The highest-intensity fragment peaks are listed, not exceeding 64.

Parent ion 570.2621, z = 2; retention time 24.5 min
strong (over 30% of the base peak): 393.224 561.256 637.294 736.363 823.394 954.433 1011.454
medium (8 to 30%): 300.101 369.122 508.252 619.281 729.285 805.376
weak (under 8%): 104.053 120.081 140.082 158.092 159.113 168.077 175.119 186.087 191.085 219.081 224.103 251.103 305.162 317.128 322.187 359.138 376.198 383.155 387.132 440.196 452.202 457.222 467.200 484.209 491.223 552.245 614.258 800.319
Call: QGMSVEDAFR
Probability: 99%
Modified residues: none
Calculated mass: 1138.5077 Da
Matched intensity: 91%
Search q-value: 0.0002
Neutral mass: 1138.510 Da
Fragment assignments: y1 at 175.119, y2 at 322.187, y3 at 393.224, y4 at 508.252, y5 at 637.294, y6 at 736.363, y7 at 823.394, y8 at 954.433, y9 at 1011.454, b2 at 186.087, b3 at 317.128, y2-NH3 at 305.162, y3-NH3 at 376.198, y4-NH3 at 491.223, y5-H2O at 619.281, b2-H2O at 168.077, b3-NH3 at 300.101, b4-NH3 at 387.132, b6-H2O at 614.258, b7-H2O at 729.285, b8-H2O at 800.319, a2 at 158.092, p-H2O²⁺ at 561.256, internal-MS-CO at 191.085, internal-MS at 219.081, immonium M at 104.053, immonium F at 120.081

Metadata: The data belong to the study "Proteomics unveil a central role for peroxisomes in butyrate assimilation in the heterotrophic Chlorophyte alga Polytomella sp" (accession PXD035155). Source species: Polytomella sp. SAG 198.80. The study asks which metabolic pathways let the non-photosynthetic green alga Polytomella sp. assimilate butyrate, a volatile fatty acid found in dark fermentation effluents. Cells were grown on acetate or butyrate at 1 gC/L, sampled in exponential phase and compared by label-free quantitative proteomics, with three biological replicates per carbon source. Conditions of this sample: strain: SAG 198.80; material: cells; medium: HBP medium with butyrate (1 gC/L); time: exponential growth phase. The digesting enzyme was trypsin. Note that the instrument was Q Exactive HF.